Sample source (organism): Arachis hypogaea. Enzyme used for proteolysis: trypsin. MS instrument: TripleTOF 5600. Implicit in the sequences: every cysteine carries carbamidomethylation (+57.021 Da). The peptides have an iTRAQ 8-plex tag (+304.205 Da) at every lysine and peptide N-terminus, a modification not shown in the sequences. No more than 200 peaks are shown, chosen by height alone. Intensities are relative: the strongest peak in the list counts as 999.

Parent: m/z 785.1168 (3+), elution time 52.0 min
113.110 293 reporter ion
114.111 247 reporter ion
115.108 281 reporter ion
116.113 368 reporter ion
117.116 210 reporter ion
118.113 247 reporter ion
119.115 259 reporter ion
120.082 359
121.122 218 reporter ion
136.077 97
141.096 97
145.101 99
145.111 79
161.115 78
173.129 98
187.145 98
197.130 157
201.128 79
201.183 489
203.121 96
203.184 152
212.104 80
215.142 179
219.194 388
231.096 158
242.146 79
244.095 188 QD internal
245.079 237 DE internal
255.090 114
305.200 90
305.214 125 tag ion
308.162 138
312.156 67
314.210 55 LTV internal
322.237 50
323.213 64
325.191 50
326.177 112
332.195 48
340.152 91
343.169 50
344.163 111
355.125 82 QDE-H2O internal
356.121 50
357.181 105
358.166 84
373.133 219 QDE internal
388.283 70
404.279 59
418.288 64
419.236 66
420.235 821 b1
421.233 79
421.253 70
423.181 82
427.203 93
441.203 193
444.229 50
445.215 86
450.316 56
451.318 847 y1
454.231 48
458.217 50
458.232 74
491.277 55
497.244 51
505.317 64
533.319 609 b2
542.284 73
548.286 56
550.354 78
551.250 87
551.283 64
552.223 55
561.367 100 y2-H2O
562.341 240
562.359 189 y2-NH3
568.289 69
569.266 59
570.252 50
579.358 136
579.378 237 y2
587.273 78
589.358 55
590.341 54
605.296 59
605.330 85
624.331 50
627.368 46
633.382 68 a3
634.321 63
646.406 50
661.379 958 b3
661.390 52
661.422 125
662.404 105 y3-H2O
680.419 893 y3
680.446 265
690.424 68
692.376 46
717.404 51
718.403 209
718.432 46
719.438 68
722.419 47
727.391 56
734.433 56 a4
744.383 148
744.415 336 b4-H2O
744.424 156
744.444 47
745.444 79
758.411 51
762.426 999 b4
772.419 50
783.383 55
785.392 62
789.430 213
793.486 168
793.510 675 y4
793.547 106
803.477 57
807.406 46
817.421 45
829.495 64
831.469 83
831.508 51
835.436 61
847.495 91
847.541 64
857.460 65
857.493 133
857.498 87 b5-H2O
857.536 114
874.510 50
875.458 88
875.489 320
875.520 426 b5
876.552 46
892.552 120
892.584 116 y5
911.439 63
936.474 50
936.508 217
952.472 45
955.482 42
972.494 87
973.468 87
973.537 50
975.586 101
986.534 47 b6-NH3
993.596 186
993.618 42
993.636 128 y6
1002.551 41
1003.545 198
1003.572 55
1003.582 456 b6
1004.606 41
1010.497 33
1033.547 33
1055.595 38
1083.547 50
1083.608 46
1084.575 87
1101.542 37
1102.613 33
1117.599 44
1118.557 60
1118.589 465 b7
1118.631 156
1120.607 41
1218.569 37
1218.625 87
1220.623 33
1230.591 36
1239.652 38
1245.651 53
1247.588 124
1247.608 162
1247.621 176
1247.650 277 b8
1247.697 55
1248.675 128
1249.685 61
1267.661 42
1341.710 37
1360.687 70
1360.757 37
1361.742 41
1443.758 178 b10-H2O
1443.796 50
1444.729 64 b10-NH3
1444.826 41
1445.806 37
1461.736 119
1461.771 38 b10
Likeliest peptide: DIQTLQDELTVITQK (confidence 99%)
Modified residues: only the fixed ones; Chemical formula: C89[13C]14H177N25[15N]2O34; Calculated monoisotopic mass: 2352.3362 Da; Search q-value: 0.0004; Protein's organism: Arachis hypogaea; Order not fixed by the main ion series: none